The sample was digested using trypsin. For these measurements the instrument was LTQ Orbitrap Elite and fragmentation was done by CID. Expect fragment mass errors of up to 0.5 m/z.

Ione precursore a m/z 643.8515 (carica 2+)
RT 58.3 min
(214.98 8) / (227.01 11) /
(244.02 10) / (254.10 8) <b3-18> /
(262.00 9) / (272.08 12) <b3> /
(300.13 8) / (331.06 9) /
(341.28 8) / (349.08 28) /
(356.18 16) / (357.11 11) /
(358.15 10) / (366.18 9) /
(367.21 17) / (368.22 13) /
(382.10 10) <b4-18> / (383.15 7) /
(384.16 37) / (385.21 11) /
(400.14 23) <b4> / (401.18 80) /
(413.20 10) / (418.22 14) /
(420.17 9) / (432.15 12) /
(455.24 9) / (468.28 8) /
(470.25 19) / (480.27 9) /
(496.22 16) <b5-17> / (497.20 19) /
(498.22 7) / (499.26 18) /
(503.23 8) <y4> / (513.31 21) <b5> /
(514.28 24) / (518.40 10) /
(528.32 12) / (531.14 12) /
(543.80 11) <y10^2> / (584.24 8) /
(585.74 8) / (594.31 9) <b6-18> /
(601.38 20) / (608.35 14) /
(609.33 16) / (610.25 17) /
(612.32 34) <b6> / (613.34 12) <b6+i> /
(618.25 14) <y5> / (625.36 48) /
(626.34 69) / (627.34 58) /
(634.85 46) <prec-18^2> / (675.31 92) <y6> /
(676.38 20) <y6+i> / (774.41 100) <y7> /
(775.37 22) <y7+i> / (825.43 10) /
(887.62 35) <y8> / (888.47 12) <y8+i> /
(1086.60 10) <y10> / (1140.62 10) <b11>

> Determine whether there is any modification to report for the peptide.
No, none to report.

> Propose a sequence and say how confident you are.
ISAQIVGDDIQK
Assignment confidence: secure, 99%
Next best: none found